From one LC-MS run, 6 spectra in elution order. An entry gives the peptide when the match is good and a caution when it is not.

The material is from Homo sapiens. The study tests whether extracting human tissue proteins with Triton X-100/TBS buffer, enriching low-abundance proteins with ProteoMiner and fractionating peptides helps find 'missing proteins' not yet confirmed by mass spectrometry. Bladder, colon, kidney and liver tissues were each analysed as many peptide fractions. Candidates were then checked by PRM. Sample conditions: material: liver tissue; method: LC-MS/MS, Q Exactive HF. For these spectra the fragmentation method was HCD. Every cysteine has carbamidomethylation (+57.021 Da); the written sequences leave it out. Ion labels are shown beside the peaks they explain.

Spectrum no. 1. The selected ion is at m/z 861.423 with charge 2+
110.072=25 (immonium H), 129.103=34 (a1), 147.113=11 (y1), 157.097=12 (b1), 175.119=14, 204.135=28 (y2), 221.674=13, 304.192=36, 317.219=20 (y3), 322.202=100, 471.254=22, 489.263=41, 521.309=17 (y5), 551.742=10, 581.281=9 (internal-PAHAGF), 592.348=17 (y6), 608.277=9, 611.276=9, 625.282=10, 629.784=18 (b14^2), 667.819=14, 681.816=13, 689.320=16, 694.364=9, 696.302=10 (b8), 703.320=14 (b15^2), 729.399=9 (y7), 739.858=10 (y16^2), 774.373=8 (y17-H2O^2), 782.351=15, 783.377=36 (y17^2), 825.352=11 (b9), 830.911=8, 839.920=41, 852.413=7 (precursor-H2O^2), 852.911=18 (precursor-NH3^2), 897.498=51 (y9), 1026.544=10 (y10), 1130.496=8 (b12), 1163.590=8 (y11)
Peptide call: (+43.01)-LSGGGSGHEPAHAGFIGK 0.99
Mods: carbamylation on the N-terminus
Molecular formula: C74H112N24O24
Monoisotopic mass: 1720.8281 Da
Backbone bonds with an ion: 12 of 17
Organism: Homo sapiens

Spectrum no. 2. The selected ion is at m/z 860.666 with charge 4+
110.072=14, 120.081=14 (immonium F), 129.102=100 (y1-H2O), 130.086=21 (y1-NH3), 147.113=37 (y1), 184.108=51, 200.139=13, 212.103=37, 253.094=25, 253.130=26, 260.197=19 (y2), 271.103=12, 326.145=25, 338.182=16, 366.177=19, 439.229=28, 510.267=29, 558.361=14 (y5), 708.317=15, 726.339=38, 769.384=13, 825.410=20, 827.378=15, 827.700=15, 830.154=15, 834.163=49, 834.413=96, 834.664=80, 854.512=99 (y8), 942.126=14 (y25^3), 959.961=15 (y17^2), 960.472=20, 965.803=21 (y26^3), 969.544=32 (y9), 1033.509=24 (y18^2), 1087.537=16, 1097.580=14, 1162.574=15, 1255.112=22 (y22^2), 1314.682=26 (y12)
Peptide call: (+42.01)-M(+15.99)GANIASEVADEKFCETTIGCKDPAQGQLLK 0.90
Mods: acetylation on the N-terminus and oxidation on M1
Molecular formula: C144H235N39O52S3
Monoisotopic mass: 3438.6105 Da
Backbone bonds with an ion: 11 of 30
Organism: Homo sapiens

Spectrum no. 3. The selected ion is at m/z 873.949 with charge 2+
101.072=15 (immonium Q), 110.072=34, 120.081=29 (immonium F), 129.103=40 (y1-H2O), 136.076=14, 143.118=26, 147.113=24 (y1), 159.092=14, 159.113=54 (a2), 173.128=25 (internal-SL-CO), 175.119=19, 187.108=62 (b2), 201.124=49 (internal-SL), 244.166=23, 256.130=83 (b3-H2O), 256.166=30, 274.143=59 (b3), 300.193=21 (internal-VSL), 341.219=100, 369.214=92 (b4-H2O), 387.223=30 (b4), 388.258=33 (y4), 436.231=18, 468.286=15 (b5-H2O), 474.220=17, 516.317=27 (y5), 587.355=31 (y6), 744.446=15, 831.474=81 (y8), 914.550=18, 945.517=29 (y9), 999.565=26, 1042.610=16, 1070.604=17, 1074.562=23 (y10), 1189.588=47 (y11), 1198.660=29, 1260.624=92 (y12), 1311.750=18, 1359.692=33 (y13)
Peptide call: SVSLVADENPFAQGALK with an M+1 precursor 0.90
Mods: none
Molecular formula: C77H124N20O26
Monoisotopic mass: 1744.8996 Da
Backbone bonds with an ion: 12 of 16
Organism: Homo sapiens

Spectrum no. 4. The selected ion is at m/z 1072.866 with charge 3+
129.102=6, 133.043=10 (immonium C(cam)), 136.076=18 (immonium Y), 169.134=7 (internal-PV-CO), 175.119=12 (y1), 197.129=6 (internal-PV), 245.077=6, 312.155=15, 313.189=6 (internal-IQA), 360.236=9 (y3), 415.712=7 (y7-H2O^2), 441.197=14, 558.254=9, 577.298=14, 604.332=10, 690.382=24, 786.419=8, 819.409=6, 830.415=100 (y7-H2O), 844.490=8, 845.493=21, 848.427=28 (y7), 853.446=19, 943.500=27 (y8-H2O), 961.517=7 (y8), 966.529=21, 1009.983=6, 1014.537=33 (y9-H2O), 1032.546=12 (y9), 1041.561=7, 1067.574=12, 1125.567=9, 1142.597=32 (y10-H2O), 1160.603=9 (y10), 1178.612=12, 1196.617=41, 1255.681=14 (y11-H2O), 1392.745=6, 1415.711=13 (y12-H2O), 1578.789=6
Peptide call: AGGYEVIYLTEPVVEYCIQALPEFDGKR 0.60

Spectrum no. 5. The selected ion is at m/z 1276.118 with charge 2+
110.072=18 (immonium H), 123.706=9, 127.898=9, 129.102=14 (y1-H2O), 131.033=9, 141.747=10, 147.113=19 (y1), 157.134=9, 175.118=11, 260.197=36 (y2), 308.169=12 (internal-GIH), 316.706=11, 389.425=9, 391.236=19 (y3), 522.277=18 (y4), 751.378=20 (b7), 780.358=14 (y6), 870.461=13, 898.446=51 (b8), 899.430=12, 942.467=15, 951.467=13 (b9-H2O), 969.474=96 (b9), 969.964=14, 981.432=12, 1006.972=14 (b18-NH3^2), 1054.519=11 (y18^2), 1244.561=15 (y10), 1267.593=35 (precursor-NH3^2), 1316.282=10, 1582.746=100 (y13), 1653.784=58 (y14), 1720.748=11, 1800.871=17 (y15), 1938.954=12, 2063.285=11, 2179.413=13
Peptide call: ITNN(+0.98)GIHFAPLQTFTDEEMMIK 0.80; ITN(+0.98)NGIHFAPLQTFTDEEMMIK 0.10
Organism: Homo sapiens

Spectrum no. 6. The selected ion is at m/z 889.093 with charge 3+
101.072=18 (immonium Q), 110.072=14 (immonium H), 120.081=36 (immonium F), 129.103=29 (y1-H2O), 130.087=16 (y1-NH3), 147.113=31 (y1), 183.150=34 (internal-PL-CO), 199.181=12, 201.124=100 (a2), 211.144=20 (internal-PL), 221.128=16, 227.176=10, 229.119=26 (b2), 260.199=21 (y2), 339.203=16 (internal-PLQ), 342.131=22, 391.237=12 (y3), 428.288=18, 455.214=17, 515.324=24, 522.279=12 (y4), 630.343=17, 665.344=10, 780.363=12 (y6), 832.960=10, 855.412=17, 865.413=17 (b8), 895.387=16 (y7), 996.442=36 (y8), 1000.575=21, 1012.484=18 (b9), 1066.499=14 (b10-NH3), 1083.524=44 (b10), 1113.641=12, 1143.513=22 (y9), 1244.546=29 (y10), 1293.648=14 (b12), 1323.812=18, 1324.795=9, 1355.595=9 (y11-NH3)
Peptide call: N(+0.98)ITNNGIHFAPLQTFTDEEMMIK 0.85; NITNN(+0.98)GIHFAPLQTFTDEEMMIK 0.10
Mods: deamidation on N1
Molecular formula: C117H181N29O38S2
Monoisotopic mass: 2664.2564 Da
Backbone bonds with an ion: 14 of 22
Organism: Homo sapiens